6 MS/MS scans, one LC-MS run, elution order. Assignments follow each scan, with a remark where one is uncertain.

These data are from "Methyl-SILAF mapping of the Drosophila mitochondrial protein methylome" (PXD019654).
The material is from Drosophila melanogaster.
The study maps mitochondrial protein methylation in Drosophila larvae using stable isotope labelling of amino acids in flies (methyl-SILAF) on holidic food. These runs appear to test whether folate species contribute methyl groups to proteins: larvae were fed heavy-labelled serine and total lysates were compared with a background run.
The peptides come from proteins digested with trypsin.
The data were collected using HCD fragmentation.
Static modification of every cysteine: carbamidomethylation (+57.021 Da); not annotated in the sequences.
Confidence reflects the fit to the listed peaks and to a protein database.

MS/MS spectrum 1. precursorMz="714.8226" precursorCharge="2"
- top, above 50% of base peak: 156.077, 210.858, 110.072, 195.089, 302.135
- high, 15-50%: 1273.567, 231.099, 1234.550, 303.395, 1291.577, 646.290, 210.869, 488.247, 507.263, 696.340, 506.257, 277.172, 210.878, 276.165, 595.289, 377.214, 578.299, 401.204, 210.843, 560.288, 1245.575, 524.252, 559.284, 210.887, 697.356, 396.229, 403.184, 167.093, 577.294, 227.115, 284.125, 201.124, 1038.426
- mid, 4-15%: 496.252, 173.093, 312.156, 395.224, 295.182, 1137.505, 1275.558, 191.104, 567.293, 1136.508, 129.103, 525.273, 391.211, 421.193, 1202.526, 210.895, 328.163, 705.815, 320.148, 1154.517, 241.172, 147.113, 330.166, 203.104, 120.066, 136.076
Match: HGPVGSGMKEEAAH, carrying a sodium ion in place of a proton (+21.982 Da) at an undetermined site
Conf.: 0.40
Lower-ranked matches: none of these (confidence 0.60)
Peaks accounted for:
* 156.077 = y(1)
* 227.115 = y(2)
* 1038.426 = y(10)
* 1137.505 = y(11)
* 1234.550 = y(12)
* 1291.577 = y(13)
* 646.290 = y(13) 2+
* 195.089 = b(2)
* 391.211 = b(4)
* 1202.526 = b(12)
* 1273.567 = b(13)
* 167.093 = a(2)
* 1245.575 = a(13)
* 705.815 = prec-H2O 2+
* 110.072 = Imm-H

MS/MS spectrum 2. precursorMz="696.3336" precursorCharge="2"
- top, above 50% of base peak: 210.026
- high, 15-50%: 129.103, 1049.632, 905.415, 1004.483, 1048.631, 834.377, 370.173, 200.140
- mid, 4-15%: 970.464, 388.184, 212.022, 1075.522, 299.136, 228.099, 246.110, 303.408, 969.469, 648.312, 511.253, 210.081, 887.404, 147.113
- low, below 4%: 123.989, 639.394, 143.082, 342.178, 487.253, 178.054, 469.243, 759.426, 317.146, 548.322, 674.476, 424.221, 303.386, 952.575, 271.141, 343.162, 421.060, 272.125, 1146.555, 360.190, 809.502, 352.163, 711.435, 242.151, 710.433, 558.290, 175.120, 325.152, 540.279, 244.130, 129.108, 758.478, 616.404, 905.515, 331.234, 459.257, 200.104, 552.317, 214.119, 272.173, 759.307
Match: SGTAAVAGEHSGGYK
Conf.: 0.99
Share of listed intensity explained: 43%
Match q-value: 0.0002
Organism: Drosophila melanogaster
Peaks accounted for:
* 147.113 = y(1)
* 424.221 = y(4)
* 511.253 = y(5)
* 648.312 = y(6)
* 834.377 = y(8)
* 905.415 = y(9)
* 1004.483 = y(10)
* 1075.522 = y(11)
* 1146.555 = y(12)
* 246.110 = b(3)
* 317.146 = b(4)
* 388.184 = b(5)
* 487.253 = b(6)
* 558.290 = b(7)
* 129.103 = y(1)-H2O
* 887.404 = y(9)-H2O
* 228.099 = b(3)-H2O
* 299.136 = b(4)-H2O
* 370.173 = b(5)-H2O
* 469.243 = b(6)-H2O
* 540.279 = b(7)-H2O
* 360.190 = a(5)
* 459.257 = a(6)
* 242.151 = internal AAV
* 244.130 = internal TAA

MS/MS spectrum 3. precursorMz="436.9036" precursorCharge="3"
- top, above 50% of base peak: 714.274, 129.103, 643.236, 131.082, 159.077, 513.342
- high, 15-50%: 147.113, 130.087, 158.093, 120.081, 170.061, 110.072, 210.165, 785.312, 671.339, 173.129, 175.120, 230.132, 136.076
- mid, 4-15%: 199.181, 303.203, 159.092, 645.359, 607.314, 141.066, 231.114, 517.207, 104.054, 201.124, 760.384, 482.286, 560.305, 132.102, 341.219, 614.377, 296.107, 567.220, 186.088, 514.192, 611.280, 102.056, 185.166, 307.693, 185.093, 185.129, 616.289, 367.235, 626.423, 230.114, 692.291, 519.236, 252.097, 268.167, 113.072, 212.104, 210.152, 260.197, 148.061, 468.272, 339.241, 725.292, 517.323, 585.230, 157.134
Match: NASTGN(+0.98)HIPIGVK
Conf.: 0.95
Share of listed intensity explained: 26%
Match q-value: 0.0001
Organism: Drosophila melanogaster
Peaks accounted for:
* 147.113 = y(1)
* 303.203 = y(3)
* 513.342 = y(5)
* 626.423 = y(6)
* 468.272 = y(9) 2+
* 186.088 = b(2)
* 129.103 = y(1)-H2O
* 130.087 = y(1)-NH3
* 158.093 = a(2)
* 110.072 = Imm-H

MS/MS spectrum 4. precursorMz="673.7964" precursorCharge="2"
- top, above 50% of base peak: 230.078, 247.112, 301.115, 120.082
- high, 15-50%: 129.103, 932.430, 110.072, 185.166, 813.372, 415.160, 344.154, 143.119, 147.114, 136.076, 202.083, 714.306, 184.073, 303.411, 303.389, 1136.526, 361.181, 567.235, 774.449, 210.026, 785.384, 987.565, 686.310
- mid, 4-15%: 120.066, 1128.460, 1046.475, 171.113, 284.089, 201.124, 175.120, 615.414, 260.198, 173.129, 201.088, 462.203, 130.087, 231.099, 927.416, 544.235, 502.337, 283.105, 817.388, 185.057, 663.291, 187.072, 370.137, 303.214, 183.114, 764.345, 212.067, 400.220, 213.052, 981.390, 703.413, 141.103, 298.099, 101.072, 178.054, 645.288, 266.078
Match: NDANPATHCFVT
Conf.: 0.99
Share of listed intensity explained: 43%
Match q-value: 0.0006
Peaks accounted for:
* 120.066 = y(1)
* 663.291 = y(5)
* 764.345 = y(6)
* 932.430 = y(8)
* 1046.475 = y(9)
* 230.078 = b(2)
* 301.115 = b(3)
* 415.160 = b(4)
* 981.390 = b(9)
* 1128.460 = b(10)
* 201.124 = y(2)-H2O
* 645.288 = y(5)-H2O
* 212.067 = b(2)-H2O
* 213.052 = b(2)-NH3
* 283.105 = b(3)-H2O
* 284.089 = b(3)-NH3
* 202.083 = a(2)
* 544.235 = internal HCFV
* 567.235 = internal PATHC
* 714.306 = internal PATHCF
* 110.072 = Imm-H
* 120.082 = Imm-F

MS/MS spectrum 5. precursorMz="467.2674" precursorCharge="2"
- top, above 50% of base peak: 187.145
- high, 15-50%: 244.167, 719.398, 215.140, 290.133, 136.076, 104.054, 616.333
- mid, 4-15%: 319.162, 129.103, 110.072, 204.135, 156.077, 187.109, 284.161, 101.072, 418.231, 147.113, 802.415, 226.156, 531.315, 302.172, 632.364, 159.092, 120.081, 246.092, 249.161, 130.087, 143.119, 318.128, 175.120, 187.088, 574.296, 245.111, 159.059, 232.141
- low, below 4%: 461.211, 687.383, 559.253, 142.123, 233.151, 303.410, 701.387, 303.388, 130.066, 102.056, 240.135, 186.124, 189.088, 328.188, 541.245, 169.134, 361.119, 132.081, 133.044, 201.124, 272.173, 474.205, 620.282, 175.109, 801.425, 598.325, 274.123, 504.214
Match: TLSTLVDGK
Conf.: 0.99
Share of listed intensity explained: 49%
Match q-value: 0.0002
Organism: Drosophila melanogaster
Peaks accounted for:
* 147.113 = y(1)
* 204.135 = y(2)
* 319.162 = y(3)
* 418.231 = y(4)
* 531.315 = y(5)
* 632.364 = y(6)
* 719.398 = y(7)
* 215.140 = b(2)
* 302.172 = b(3)
* 129.103 = y(1)-H2O
* 130.087 = y(1)-NH3
* 186.124 = y(2)-H2O
* 187.109 = y(2)-NH3
* 701.387 = y(7)-H2O
* 284.161 = b(3)-H2O
* 187.145 = a(2)
* 189.088 = internal ST
* 201.124 = internal LS
* 328.188 = internal LVD

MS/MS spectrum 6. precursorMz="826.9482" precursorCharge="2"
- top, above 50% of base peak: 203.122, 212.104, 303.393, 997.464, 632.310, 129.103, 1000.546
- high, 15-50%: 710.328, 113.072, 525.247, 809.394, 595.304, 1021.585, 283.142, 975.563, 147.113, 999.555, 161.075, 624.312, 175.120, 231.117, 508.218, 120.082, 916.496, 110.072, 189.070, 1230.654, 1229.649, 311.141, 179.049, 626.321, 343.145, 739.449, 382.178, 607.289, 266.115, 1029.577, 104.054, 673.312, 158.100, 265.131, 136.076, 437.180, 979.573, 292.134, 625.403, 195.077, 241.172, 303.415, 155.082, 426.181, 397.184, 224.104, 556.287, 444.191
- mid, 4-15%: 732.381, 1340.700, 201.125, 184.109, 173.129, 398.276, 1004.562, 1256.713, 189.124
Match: NPANGAVIGKVPNMTVA
Conf.: 0.99
Share of listed intensity explained: 33%
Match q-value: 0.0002
Organism: Drosophila melanogaster
Peaks accounted for:
* 189.124 = y(2)
* 632.310 = y(6)
* 916.496 = y(9)
* 1029.577 = y(10)
* 1256.713 = y(13)
* 212.104 = b(2)
* 283.142 = b(3)
* 397.184 = b(4)
* 525.247 = b(6)
* 624.312 = b(7)
* 1021.585 = b(11)
* 195.077 = b(2)-NH3
* 265.131 = b(3)-H2O
* 266.115 = b(3)-NH3
* 437.180 = b(5)-NH3
* 508.218 = b(6)-NH3
* 607.289 = b(7)-NH3
* 1004.562 = b(11)-NH3
* 184.109 = a(2)
* 343.145 = internal PNM
* 398.276 = internal VIGK
* 444.191 = internal PNMT
* 104.054 = Imm-M